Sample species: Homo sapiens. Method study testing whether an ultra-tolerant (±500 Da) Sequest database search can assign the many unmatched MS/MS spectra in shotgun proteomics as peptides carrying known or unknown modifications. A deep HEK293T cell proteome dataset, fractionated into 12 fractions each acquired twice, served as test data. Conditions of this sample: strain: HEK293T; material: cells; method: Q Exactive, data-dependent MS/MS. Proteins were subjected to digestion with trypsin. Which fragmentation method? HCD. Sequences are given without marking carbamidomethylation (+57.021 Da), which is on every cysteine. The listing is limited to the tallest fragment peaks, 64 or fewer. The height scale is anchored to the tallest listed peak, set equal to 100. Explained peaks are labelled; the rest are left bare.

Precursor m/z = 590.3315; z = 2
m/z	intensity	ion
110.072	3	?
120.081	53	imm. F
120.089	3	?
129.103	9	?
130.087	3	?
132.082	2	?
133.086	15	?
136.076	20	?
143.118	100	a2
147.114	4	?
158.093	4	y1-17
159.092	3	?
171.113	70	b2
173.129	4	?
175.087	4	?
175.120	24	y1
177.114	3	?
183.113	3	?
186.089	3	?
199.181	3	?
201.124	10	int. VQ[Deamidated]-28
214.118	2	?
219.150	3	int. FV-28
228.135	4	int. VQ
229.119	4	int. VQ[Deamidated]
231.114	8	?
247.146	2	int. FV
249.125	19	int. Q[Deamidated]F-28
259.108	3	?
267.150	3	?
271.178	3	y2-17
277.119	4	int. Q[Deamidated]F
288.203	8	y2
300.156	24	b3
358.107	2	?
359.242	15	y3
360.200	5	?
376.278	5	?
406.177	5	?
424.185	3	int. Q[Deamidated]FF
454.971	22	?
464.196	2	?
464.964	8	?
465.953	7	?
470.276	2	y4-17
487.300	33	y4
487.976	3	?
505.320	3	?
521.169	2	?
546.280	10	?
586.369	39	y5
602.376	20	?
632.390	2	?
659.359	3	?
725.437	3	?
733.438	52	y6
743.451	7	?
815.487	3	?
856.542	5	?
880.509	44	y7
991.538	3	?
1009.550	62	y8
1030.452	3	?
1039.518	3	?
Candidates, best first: {"AVQ[Deamidated]FFVQALR": 0.99}
Mods: deamidation on Q3; Elemental formula: C56H86N14O14; Error: +3.1 ppm; Cleavages seen: 8 of 9; Protein match: DnaJ homolog subfamily C member 7 (DNAJC7, Q99615); Species: Homo sapiens; Neutral mass: 1178.648 Da